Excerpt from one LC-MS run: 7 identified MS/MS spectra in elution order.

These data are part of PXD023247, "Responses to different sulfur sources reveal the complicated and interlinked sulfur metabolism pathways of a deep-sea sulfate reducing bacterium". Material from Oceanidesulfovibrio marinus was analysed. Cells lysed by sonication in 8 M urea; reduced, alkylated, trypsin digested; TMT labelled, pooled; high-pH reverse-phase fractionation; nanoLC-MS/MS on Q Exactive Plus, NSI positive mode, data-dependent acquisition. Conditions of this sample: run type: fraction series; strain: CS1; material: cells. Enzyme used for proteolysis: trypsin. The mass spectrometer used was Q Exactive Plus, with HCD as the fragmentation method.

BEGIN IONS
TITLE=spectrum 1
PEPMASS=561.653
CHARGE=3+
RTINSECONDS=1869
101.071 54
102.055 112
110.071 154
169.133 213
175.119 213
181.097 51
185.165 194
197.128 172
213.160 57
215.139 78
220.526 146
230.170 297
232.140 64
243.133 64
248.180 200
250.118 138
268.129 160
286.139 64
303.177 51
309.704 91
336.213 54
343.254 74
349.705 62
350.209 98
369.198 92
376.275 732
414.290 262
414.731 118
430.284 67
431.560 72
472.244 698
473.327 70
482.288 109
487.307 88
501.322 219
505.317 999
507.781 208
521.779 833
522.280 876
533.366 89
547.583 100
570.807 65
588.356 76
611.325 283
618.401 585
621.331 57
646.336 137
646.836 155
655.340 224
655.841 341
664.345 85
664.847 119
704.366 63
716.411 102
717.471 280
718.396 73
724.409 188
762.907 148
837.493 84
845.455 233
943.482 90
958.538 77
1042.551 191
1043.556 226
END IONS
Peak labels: 175.119 is y1; 232.140 is y2; 369.198 is y3; 611.325 is y5; 724.409 is y6; 837.493 is y7; 430.284 is b2; 501.322 is b3; 588.356 is b4; 716.411 is b5; 845.455 is b6; 958.538 is b7; 473.327 is a3; 101.071 is Q immonium; 102.055 is E immonium; 110.071 is H immonium; 230.170 is tag ion
Possible peptides:
* [TMT6plex]-SLASQELIEIHGR selected as M+1 (98%)

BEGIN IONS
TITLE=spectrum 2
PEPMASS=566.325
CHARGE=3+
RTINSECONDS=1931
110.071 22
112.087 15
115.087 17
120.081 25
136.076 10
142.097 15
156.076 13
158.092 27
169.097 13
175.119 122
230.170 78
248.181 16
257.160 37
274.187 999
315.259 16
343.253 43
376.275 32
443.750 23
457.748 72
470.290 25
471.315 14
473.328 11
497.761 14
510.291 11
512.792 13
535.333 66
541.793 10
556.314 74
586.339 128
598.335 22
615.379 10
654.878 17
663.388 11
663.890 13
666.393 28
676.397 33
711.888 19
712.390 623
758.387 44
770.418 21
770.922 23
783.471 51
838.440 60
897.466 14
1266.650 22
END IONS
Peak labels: 175.119 is y1; 274.187 is y2; 615.379 is y5; 783.471 is y7; 470.290 is y8^2; 556.314 is y10^2; 343.253 is b1; 471.315 is b2; 586.339 is b3; 758.387 is b5; 457.748 is b6^2; 541.793 is b8^2; 598.335 is b9^2; 654.878 is b10^2; 712.390 is b11^2; 158.092 is y1-NH3; 257.160 is y2-NH3; 897.466 is b6-NH3; 497.761 is b7-NH3^2; 315.259 is a1; 169.097 is int PA; 510.291 is int PALLD; 112.087 is R-NH3 immonium; 230.170 is tag ion
Possible peptides:
* [TMT6plex]-LQN[Deamidated]GDRPALLDVR (99%)

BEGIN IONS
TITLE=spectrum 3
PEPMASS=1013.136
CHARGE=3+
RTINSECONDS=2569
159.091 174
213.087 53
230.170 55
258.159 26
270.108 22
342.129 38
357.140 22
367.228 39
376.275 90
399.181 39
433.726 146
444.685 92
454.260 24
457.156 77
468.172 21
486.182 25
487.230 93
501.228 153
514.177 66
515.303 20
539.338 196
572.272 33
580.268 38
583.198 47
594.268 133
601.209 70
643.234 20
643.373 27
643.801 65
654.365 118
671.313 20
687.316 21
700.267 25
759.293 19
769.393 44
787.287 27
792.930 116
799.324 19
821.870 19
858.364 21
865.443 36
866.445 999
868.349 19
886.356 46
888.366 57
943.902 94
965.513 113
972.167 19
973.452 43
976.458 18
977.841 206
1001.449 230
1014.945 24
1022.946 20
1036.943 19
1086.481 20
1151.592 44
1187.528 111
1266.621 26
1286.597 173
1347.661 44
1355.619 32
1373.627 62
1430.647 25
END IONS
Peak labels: 376.275 is y1; 539.338 is y2; 654.365 is y3; 769.393 is y4; 866.445 is y5; 433.726 is y5^2; 965.513 is y6; 1151.592 is y7; 1266.621 is y8; 367.228 is b1; 454.260 is b2; 671.313 is b4; 888.366 is b6; 444.685 is b6^2; 1001.449 is b7; 501.228 is b7^2; 1187.528 is b8; 594.268 is b8^2; 1286.597 is b9; 643.801 is b9^2; 1373.627 is b10; 687.316 is b10^2; 1430.647 is b11; 821.870 is b13^2; 943.902 is b15^2; 1036.943 is b16^2; 1086.481 is b17^2; 1355.619 is b10-H2O; 973.452 is a7; 213.087 is int PD; 270.108 is int GPD; 342.129 is int PDE; 357.140 is int SGPD; 457.156 is int PDED; 643.234 is int PDEDW; 159.091 is W immonium; 230.170 is tag ion
Possible peptides:
* [TMT6plex]-HSGC[Carbamidomethyl]C[Carbamidomethyl]GIWVSGPDEDWVPDDYK[TMT6plex] (99%)

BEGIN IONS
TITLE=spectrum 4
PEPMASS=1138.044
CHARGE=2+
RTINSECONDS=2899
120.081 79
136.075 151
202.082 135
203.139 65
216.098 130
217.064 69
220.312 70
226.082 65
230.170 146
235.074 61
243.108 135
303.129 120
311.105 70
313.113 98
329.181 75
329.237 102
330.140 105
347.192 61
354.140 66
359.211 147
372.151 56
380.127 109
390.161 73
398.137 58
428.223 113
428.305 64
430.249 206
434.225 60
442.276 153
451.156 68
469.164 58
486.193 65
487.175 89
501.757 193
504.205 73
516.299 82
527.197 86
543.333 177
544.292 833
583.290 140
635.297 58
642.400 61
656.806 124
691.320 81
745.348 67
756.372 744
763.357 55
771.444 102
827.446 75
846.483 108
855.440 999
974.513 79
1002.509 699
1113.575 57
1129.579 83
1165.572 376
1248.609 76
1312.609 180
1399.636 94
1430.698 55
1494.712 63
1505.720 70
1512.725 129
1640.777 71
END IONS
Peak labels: 203.139 is y2; 347.192 is y4; 434.225 is y5; 635.297 is y7; 763.357 is y8; 359.211 is b1; 430.249 is b2; 544.292 is b3; 756.372 is b5; 855.440 is b6; 1002.509 is b7; 1165.572 is b8; 1312.609 is b9; 1399.636 is b10; 1512.725 is b11; 1640.777 is b12; 329.181 is y4-H2O; 745.348 is y8-H2O; 1248.609 is b9-CH4SO; 1494.712 is b11-H2O; 516.299 is a3; 827.446 is a6; 974.513 is a7; 202.082 is int NS; 216.098 is int SGA; 217.064 is int M[Oxidation]S-H2O; 235.074 is int M[Oxidation]S; 243.108 is int QN; 303.129 is int SSGA; 311.105 is int YM[Oxidation]; 330.140 is int QNS; 380.127 is int YM[Oxidation]S-H2O; 398.137 is int YM[Oxidation]S; 120.081 is F immonium; 136.075 is Y immonium; 230.170 is tag ion
Possible peptides:
* [TMT6plex]-EANPDVFYM[Oxidation]SLQNSSSGAL (99%)

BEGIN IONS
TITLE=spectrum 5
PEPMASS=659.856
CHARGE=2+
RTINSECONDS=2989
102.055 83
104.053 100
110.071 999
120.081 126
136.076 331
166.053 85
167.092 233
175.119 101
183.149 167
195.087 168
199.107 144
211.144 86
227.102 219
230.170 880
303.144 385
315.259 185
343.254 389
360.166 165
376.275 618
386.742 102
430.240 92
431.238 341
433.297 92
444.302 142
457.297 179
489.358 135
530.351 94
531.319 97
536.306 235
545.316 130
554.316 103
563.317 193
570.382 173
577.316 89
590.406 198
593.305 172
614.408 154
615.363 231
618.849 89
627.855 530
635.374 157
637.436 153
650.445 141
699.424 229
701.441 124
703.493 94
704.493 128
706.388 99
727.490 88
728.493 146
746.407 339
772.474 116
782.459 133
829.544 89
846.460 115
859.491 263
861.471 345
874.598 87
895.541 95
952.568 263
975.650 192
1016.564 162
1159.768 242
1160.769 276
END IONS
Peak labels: 303.144 is y2; 360.166 is y3; 457.297 is b2; 570.382 is b3; 699.424 is b4; 846.460 is b5; 1016.564 is b7; 577.316 is b8^2; 782.459 is b5-CH4SO; 895.541 is b6-CH4SO; 952.568 is b7-CH4SO; 627.855 is p-CH4SO^2; 102.055 is E immonium; 104.053 is M immonium; 110.071 is H immonium; 120.081 is F immonium; 230.170 is tag ion
Possible peptides:
* [TMT6plex]-NLIEM[Oxidation]LGHF (90%)

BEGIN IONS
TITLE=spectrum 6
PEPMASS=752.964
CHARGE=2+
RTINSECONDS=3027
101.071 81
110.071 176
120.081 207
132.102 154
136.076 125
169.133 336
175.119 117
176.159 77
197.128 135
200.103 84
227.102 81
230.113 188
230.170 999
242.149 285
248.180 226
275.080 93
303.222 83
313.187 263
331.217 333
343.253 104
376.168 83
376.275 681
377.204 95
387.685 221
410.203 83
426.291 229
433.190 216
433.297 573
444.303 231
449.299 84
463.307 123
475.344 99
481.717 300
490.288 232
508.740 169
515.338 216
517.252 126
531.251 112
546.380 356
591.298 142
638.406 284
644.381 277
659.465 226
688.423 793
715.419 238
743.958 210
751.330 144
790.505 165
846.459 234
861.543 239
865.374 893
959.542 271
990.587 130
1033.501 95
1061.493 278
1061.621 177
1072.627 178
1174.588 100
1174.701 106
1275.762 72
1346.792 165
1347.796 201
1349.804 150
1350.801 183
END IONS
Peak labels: 376.275 is y1; 433.297 is y2; 546.380 is y3; 659.465 is y4; 790.505 is y5; 861.543 is y6; 990.587 is y7; 1061.621 is y8; 1174.701 is y9; 331.217 is b1; 444.303 is b2; 515.338 is b3; 644.381 is b4; 715.419 is b5; 846.459 is b6; 959.542 is b7; 1072.627 is b8; 426.291 is b2-H2O; 303.222 is a1; 743.958 is p-H2O^2; 230.170 is tag ion
Possible peptides:
* [TMT6plex]-TLAEAMLLGK[TMT6plex] (99%)

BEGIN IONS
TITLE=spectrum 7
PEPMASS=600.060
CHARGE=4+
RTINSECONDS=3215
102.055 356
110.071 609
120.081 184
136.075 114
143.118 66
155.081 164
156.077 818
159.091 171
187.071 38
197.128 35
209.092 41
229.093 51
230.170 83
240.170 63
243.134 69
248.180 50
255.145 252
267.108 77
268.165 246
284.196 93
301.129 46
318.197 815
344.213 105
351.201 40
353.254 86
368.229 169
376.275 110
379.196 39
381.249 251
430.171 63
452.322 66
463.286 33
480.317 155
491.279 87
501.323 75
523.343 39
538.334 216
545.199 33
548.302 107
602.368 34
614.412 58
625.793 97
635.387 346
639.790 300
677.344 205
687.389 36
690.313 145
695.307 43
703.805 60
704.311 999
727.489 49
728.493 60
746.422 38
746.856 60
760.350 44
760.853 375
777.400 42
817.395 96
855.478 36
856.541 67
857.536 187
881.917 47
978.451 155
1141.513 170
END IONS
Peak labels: 156.077 is y1; 255.145 is y2; 368.229 is y3; 538.334 is y5; 635.387 is y6; 318.197 is y6^2; 344.213 is b1; 491.279 is b2; 548.302 is b3; 677.344 is b4; 978.451 is b6; 1141.513 is b7; 639.790 is b8^2; 704.311 is b9^2; 760.853 is b10^2; 817.395 is b11^2; 881.917 is b12^2; 746.422 is y7-H2O; 695.307 is b9-H2O^2; 463.286 is a2; 155.081 is int PG; 187.071 is int GE; 243.134 is int EI; 267.108 is int HE; 268.165 is int PGI; 284.196 is int GIL; 301.129 is int YH; 381.249 is int PGIL; 430.171 is int YHE; 480.317 is int PGILV; 545.199 is int DYHE; 102.055 is E immonium; 110.071 is H immonium; 120.081 is F immonium; 136.075 is Y immonium; 159.091 is W immonium; 230.170 is tag ion
Possible peptides:
* [TMT6plex]-NFGEWDYHEILEPGILVH (99%)